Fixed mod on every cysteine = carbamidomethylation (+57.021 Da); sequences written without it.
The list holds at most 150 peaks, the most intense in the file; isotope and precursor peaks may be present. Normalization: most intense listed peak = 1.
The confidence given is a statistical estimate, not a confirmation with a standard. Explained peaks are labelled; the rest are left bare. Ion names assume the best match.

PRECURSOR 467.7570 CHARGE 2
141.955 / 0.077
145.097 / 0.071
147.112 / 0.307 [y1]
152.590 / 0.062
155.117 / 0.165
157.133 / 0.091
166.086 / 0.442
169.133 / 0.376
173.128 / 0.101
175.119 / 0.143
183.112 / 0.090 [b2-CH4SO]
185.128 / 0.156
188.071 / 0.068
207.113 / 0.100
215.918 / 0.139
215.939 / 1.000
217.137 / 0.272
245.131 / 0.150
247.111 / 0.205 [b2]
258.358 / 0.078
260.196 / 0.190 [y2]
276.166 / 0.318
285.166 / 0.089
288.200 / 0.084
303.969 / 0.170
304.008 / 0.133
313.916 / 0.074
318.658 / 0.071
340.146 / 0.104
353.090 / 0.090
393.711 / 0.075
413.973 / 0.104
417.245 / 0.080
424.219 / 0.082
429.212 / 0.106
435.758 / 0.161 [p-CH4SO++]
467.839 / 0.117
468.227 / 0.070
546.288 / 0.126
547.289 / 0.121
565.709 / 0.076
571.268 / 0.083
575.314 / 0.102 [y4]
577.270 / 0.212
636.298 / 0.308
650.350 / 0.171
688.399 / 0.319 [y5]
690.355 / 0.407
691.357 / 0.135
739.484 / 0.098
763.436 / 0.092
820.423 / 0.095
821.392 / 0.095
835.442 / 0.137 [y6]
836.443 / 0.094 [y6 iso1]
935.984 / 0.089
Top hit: VM(ox)IWELK (confidence 90%)
Chemical formula: C44H71N9O11S; Monoisotopic mass: 933.4994 Da; Bond coverage: 5 of 6; From protein: WD repeat-containing protein 11 (WDR11, A0AAA9TZ92); Position in protein: 379-385; Species: Bos taurus; Observed mass: 933.499 Da

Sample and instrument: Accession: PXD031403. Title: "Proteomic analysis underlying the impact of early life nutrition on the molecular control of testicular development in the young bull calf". Derived from Bos taurus. Enzyme: trypsin. Instrument = Q Exactive; fragmentation = HCD.